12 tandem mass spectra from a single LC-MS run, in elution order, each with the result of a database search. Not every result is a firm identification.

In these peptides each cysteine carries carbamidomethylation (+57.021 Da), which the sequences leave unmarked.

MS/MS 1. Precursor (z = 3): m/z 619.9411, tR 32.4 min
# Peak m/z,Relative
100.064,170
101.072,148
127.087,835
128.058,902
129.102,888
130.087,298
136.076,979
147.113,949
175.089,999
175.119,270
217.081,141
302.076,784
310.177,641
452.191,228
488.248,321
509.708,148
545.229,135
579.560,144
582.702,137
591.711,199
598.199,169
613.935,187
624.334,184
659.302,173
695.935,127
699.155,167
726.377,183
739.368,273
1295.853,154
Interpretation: DGRTDKDDDTDSLNYK [0.90]
PTMs: none
Fragment ions: y1-H2O+ at 129.102, y1-NH3+ at 130.087, immonium Y at 136.076, y1+ at 147.113, y2+ at 310.177, b8++ at 452.191, b9++ at 509.708, b5+ at 545.229, precursor-H2O+++ at 613.935, y5+ at 624.334, y6+ at 739.368

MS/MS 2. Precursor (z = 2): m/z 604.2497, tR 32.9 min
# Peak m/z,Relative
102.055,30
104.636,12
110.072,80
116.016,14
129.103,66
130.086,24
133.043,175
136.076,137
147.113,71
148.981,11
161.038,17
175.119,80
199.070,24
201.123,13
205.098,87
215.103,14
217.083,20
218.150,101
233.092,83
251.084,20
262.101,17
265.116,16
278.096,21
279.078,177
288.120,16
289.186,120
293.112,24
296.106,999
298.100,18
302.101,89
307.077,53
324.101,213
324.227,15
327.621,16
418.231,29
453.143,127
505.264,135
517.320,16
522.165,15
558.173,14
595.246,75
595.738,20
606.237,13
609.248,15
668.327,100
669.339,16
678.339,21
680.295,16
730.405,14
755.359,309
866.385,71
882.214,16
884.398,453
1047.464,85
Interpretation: CYESYSEAAK [0.99]
PTMs: only the fixed ones
Fragment ions: immonium E at 102.055, y1-H2O+ at 129.103, y1-NH3+ at 130.086, a1+ at 133.043, immonium Y at 136.076, y1+ at 147.113, internal ES-H2O at 199.070, y2-NH3+ at 201.123, internal ES at 217.083, y2+ at 218.150, internal YE-CO at 265.116, internal SEA at 288.120, y3+ at 289.186, internal YE at 293.112, a2+ at 296.106, b2+ at 324.101, y4+ at 418.231, b3+ at 453.143, y5+ at 505.264, b4-H2O+ at 522.165, precursor-H2O++ at 595.246, precursor-NH3++ at 595.738, y6+ at 668.327, y7+ at 755.359, y8-H2O+ at 866.385, y8+ at 884.398, y9+ at 1047.464

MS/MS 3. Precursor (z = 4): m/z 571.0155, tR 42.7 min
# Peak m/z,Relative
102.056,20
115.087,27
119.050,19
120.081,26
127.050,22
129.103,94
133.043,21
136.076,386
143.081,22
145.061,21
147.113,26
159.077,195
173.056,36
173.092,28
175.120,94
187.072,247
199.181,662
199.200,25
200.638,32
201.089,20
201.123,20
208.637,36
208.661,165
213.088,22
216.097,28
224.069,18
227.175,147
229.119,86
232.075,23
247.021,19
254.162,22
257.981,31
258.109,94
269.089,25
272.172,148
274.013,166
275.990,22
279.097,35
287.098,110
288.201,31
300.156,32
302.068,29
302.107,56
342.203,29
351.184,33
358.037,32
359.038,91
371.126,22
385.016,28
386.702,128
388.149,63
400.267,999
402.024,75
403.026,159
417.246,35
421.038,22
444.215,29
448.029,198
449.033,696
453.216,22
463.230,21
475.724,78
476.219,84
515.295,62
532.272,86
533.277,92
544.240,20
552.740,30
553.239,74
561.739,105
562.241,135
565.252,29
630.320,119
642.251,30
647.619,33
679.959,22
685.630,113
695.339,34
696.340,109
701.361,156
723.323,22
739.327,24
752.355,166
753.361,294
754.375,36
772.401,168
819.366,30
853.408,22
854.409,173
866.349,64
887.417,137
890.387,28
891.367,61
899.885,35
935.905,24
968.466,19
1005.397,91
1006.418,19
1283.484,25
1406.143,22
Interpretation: LLDAACTKDENYDAADDPRK [0.99]
PTMs: only the fixed ones
Fragment ions: immonium E at 102.056, y1-H2O+ at 129.103, immonium C(cam) at 133.043, immonium Y at 136.076, y1+ at 147.113, a2+ at 199.181, y3++ at 200.638, b2+ at 227.175, internal DAA at 258.109, internal LDA at 300.156, b3+ at 342.203, y6++ at 351.184, y7++ at 386.702, y3+ at 400.267, y8++ at 444.215, y4+ at 515.295, y5+ at 630.320, y18+++ at 685.630, y6+ at 701.361, y19+++ at 723.323, y7+ at 772.401, y14++ at 819.366, y8+ at 887.417, y15-H2O++ at 890.387

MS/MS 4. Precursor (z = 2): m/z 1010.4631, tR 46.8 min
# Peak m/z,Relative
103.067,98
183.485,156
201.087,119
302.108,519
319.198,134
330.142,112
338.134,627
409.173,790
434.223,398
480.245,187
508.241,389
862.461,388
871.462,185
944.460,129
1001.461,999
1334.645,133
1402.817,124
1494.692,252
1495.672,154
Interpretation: EPEAVCDDIESNKVDATK [0.90]
PTMs: only the fixed ones
Fragment ions: internal EA at 201.087, y3+ at 319.198, b3-H2O+ at 338.134, b4-H2O+ at 409.173, y4+ at 434.223, b5-H2O+ at 508.241, y8+ at 862.461, precursor-H2O++ at 1001.461, y12+ at 1334.645, y13+ at 1494.692

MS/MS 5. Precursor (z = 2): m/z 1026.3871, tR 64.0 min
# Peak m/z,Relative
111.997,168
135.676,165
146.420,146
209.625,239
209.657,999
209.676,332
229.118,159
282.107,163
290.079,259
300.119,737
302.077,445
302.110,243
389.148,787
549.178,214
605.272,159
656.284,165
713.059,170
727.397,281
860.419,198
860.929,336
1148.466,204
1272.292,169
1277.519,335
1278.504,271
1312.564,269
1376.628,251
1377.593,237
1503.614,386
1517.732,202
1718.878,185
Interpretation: CEVCPDYDVCNACFSR [0.60]; another sequence or form [0.40]
Fragment ions: b2+ at 290.079, b3+ at 389.148, b4+ at 549.178, y12+ at 1503.614

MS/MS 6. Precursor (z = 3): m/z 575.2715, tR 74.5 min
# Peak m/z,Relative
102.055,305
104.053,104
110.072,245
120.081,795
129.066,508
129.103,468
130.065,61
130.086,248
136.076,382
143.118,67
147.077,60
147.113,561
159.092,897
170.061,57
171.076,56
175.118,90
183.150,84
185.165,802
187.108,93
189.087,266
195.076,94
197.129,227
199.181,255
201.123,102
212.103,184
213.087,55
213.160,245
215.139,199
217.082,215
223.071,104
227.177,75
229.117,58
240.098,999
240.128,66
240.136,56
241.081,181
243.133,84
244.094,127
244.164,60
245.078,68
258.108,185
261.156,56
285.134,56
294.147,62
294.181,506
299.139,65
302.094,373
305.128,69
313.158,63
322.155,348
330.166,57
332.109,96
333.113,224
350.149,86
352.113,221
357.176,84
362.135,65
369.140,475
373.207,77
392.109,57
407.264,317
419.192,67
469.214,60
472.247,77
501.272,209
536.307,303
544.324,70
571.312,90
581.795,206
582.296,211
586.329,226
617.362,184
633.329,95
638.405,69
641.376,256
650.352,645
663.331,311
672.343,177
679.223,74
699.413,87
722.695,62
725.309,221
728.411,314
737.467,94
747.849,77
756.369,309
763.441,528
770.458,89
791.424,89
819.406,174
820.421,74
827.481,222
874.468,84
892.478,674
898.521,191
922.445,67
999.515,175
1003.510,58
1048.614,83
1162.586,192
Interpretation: SEM[Oxidation]EDAFAVSPHFLK [0.99]
PTMs: oxidation on M3
Fragment ions: immonium E at 102.055, immonium M at 104.053, immonium H at 110.072, immonium F at 120.081, y1-H2O+ at 129.103, y1-NH3+ at 130.086, y1+ at 147.113, a2+ at 189.087, b2+ at 217.082, y3+ at 407.264, y4+ at 544.324, y5+ at 641.376, y12-NH3++ at 672.343, b6+ at 679.223, y6+ at 728.411, y7+ at 827.481, y8+ at 898.521
Likely interfering peptide: EQELNELFK, charge 2, m/z 575.29; its peaks: b2+ at 258.108, y2+ at 294.181, y4+ at 536.307, y5+ at 650.352, y6+ at 763.441, y7+ at 892.478

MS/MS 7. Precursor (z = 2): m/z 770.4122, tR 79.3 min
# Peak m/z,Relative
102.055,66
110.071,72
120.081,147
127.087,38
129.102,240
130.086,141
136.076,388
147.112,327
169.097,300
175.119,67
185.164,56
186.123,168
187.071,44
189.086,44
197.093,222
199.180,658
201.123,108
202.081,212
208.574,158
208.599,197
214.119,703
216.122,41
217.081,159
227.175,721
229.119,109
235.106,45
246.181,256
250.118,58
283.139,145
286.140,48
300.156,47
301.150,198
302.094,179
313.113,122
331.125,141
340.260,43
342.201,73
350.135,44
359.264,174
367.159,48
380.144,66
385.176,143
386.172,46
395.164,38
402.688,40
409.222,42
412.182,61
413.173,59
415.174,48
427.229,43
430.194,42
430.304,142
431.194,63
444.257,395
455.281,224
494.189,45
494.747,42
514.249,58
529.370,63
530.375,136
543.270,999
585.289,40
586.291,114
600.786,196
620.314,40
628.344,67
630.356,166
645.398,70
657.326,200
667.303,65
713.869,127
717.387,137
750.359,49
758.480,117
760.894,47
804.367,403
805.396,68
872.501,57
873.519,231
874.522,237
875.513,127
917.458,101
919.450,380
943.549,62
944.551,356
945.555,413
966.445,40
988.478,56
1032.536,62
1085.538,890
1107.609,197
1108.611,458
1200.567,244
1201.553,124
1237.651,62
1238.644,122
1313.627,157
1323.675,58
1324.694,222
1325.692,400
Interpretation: LLLDPAIHEEFSR [0.99]
PTMs: none
Fragment ions: immonium E at 102.055, immonium H at 110.071, immonium F at 120.081, y1+ at 175.119, a2+ at 199.180, b2+ at 227.175, b3+ at 340.260, internal LLD at 342.201, y6++ at 402.688, y3+ at 409.222, b4+ at 455.281, y8++ at 494.747, y9++ at 543.270, y10++ at 600.786, y11++ at 657.326, y5+ at 667.303, y12++ at 713.869, y6+ at 804.367, b8+ at 873.519, b8+ 13C at 874.522, y7+ at 917.458, y8+ at 988.478, y9+ at 1085.538, y10+ at 1200.567, y11+ at 1313.627

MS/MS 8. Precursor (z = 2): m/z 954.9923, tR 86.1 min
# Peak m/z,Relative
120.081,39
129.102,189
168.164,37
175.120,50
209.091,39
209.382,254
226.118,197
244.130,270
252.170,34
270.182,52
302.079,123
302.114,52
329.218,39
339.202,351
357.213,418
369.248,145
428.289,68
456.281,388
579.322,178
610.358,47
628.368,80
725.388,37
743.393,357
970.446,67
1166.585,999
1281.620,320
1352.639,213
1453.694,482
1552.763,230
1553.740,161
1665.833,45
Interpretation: DKLVTADPVFEDLYQR [0.99]
PTMs: none
Fragment ions: immonium F at 120.081, y1+ at 175.120, b2-H2O+ at 226.118, b2+ at 244.130, a3+ at 329.218, b3-H2O+ at 339.202, b3+ at 357.213, a4+ at 428.289, b4+ at 456.281, y4+ at 579.322, b6-H2O+ at 610.358, b6+ at 628.368, b7-H2O+ at 725.388, b7+ at 743.393, y7+ at 970.446, y9+ at 1166.585, y10+ at 1281.620, y11+ at 1352.639, y12+ at 1453.694, y13+ at 1552.763, y14+ at 1665.833

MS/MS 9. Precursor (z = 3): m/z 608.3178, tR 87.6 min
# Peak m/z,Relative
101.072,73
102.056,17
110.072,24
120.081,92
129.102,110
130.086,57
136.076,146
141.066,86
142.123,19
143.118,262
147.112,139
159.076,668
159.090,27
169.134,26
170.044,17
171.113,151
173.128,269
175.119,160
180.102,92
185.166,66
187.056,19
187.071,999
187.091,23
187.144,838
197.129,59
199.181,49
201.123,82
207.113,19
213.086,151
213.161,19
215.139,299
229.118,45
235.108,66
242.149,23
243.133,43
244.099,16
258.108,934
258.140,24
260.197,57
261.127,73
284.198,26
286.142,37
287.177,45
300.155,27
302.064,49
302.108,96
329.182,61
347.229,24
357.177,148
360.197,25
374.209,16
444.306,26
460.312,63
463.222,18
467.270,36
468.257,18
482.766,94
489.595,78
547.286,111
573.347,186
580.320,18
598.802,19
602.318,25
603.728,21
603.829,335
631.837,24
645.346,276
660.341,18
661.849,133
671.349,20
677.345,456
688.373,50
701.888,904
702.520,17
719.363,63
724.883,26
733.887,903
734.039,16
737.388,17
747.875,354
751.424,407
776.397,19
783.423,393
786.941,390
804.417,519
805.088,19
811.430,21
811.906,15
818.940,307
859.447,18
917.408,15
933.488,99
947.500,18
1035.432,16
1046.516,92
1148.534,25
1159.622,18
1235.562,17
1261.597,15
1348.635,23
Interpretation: DAAVLM[Oxidation]IEYIDEIRR [0.99]
PTMs: oxidation on M6
Fragment ions: immonium E at 102.056, immonium Y at 136.076, internal AV-CO at 143.118, a2+ at 159.076, internal AV at 171.113, y1+ at 175.119, internal VL-CO at 185.166, b2+ at 187.071, internal ID-CO at 201.123, internal VL at 213.161, internal IE-CO at 215.139, internal ID at 229.118, internal AAV at 242.149, internal IE at 243.133, b3+ at 258.108, internal LM[Oxidation] at 261.127, internal AVL at 284.198, y4++ at 287.177, a4+ at 329.182, b4+ at 357.177, internal VLM[Oxidation] at 360.197, internal LM[Oxidation]I at 374.209, y3+ at 444.306, y7++ at 482.766, y8++ at 547.286, y4+ at 573.347, precursor-H2O+++ at 602.318, y9++ at 603.829, y10-CH4SO++ at 645.346, y5-NH3+ at 671.349, y10++ at 677.345, y5+ at 688.373, y11-CH4SO++ at 701.888, y11-H2O++ at 724.883, y11++ at 733.887, y12-CH4SO++ at 751.424, y12++ at 783.423, y13-CH4SO++ at 786.941, y13++ at 818.940, y7-NH3+ at 947.500

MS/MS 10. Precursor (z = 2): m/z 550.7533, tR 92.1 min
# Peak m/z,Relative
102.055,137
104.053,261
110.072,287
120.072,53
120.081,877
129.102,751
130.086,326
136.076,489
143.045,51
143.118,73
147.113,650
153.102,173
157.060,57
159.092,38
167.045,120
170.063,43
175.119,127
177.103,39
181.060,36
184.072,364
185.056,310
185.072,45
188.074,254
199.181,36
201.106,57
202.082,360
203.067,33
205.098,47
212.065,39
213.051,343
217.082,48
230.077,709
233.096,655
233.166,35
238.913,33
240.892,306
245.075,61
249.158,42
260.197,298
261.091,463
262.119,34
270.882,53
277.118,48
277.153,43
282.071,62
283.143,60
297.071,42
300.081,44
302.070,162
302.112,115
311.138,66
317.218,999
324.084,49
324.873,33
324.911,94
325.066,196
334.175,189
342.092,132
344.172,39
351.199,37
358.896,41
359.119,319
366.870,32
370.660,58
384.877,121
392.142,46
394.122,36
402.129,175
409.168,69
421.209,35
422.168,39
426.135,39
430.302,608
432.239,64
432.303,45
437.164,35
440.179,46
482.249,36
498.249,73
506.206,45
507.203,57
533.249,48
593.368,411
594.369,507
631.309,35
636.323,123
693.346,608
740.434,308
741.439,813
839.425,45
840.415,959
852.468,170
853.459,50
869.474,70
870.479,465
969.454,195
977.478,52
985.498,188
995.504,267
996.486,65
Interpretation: MEFGGFAWR [0.99]
PTMs: none
Fragment ions: immonium E at 102.055, immonium M at 104.053, immonium F at 120.081, immonium W at 159.092, y1+ at 175.119, a2+ at 233.096, b2+ at 261.091, internal FGG at 262.119, y2-NH3+ at 344.172, y3+ at 432.239, y5+ at 636.323, y6+ at 693.346, y7+ at 840.415, y8+ at 969.454

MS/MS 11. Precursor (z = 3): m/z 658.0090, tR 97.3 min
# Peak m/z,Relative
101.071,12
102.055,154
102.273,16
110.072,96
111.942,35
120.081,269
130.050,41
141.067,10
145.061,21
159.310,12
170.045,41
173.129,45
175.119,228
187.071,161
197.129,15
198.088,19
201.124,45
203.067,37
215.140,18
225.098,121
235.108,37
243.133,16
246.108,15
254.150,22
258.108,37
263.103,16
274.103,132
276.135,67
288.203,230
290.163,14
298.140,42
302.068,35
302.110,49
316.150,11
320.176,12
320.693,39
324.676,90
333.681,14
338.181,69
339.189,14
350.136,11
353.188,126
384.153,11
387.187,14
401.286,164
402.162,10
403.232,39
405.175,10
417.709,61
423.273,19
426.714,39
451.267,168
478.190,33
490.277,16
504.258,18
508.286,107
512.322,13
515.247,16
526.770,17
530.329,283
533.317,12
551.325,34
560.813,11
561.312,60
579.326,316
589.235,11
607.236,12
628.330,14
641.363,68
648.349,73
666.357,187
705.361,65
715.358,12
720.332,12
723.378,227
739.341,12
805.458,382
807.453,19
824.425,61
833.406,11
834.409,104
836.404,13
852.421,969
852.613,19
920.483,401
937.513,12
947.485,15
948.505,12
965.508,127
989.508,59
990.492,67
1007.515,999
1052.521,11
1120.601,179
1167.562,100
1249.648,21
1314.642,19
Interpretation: HSLLGASGEISDFQEILR [0.99]
PTMs: none
Fragment ions: immonium Q at 101.071, immonium E at 102.055, immonium H at 110.072, immonium F at 120.081, internal SG at 145.061, internal SL-CO at 173.129, y1+ at 175.119, internal GE at 187.071, internal SL at 201.124, internal SD at 203.067, internal EI-CO at 215.140, b2+ at 225.098, internal DF-CO at 235.108, internal EI at 243.133, internal QE at 258.108, internal DF at 263.103, internal SGE at 274.103, internal FQ at 276.135, y2+ at 288.203, b6++ at 290.163, internal ISD-H2O at 298.140, internal ISD at 316.150, y5-H2O++ at 320.693, b7-H2O++ at 324.676, b7++ at 333.681, b3+ at 338.181, internal SDF at 350.136, b8-H2O++ at 353.188, internal SGEI at 387.187, y3+ at 401.286, y6++ at 403.232, internal FQE at 405.175, b9-H2O++ at 417.709, a4+ at 423.273, b9++ at 426.714, b4+ at 451.267, internal SDFQ at 478.190, b5-H2O+ at 490.277, y8++ at 504.258, b5+ at 508.286, y4-H2O+ at 512.322, b11++ at 526.770, y4+ at 530.329, b6-H2O+ at 561.312, b6+ at 579.326, y5-NH3+ at 641.363, b7-H2O+ at 648.349, b7+ at 666.357, b8-H2O+ at 705.361, b8+ at 723.378, y6+ at 805.458, a9+ at 824.425, b9-H2O+ at 834.409, b9+ at 852.421, y7+ at 920.483, a10+ at 937.513, b10-H2O+ at 947.485, b10+ at 965.508, y8-H2O+ at 989.508, y8-NH3+ at 990.492, y8+ at 1007.515, y9+ at 1120.601, b12+ at 1167.562, y10+ at 1249.648, b13+ at 1314.642

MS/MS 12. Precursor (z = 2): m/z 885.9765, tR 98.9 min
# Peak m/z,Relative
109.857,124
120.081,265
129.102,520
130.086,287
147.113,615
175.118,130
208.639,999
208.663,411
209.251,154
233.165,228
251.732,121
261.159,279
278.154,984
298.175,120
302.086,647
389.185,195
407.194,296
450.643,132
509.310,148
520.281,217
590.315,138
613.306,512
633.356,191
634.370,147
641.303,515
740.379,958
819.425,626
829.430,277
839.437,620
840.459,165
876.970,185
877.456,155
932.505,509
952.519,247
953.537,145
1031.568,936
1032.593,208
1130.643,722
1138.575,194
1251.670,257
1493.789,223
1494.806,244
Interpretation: IFENHVVIGELLEMK [0.99]
PTMs: none
Fragment ions: immonium F at 120.081, y1-H2O+ at 129.102, y1-NH3+ at 130.086, y1+ at 147.113, a2+ at 233.165, b2+ at 261.159, y2+ at 278.154, y3-H2O+ at 389.185, y3+ at 407.194, y4+ at 520.281, a5+ at 613.306, y5+ at 633.356, b5+ at 641.303, b6+ at 740.379, y7+ at 819.425, y14++ at 829.430, b7+ at 839.437, precursor-H2O++ at 876.970, precursor-NH3++ at 877.456, y8+ at 932.505, b8+ at 952.519, y9+ at 1031.568, y10+ at 1130.643, b10+ at 1138.575, b11+ at 1251.670, b13+ at 1493.789

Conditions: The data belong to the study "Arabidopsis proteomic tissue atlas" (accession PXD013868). This sample is of Arabidopsis thaliana origin. Experimental condition: strain: Columbia-0; genotype: wild type. Proteins were cut into peptides with trypsin. The peptide ions were fragmented by HCD; the mass spectrometer was Q Exactive HF.